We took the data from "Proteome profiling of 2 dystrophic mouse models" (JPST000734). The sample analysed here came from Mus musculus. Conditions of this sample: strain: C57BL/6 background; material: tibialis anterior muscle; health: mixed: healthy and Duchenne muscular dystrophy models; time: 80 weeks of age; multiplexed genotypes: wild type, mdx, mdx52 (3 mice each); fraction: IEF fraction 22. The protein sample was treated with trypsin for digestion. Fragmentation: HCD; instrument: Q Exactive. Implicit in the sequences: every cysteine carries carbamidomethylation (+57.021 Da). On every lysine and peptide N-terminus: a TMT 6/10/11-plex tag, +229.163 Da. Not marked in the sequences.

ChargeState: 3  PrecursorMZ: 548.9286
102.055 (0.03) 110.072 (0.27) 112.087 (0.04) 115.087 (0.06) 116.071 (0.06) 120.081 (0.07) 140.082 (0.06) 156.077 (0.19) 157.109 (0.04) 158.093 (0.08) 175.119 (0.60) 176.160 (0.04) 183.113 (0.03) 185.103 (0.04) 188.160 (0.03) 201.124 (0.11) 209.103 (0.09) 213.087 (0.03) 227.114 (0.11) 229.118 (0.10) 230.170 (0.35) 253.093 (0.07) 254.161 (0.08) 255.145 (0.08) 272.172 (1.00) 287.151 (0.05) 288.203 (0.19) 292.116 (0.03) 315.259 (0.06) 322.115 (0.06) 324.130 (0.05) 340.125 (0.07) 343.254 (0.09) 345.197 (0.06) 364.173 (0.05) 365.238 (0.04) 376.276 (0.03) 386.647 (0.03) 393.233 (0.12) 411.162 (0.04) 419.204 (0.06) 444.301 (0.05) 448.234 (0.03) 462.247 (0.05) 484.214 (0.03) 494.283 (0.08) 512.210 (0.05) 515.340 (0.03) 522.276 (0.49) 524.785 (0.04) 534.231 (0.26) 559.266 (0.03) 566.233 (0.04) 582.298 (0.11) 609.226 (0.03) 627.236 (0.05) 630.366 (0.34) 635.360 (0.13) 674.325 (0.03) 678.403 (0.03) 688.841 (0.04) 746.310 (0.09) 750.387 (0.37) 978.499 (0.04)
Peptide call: YEIDLDTSDHAH, probability 99%
PTMs: only the fixed ones; Formula: C68[13C]4H106N17[15N]O26; Monoisotopic mass: 1643.7630 Da; Mass error: +0.6 ppm; Matched intensity: 37%; Cleavages seen: 9 of 11; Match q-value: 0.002; Observed mass: 1643.764 Da; Stretches of unproven order: L5-D6, S8-D9
Fragment matches:
mz,ion
522.276,b2
750.387,b4
230.170,cleaved tag
110.072,H immonium
156.077,y1
635.360,b3
393.233,b1
227.114,y2
209.103,y2-H2O
494.283,a2
340.125,int. SDH
322.115,int. SDH-H2O
364.173,y3
324.130,int. DHA
411.162,int. SDHA
365.238,a1
566.233,y5
978.499,b6
102.055,E immonium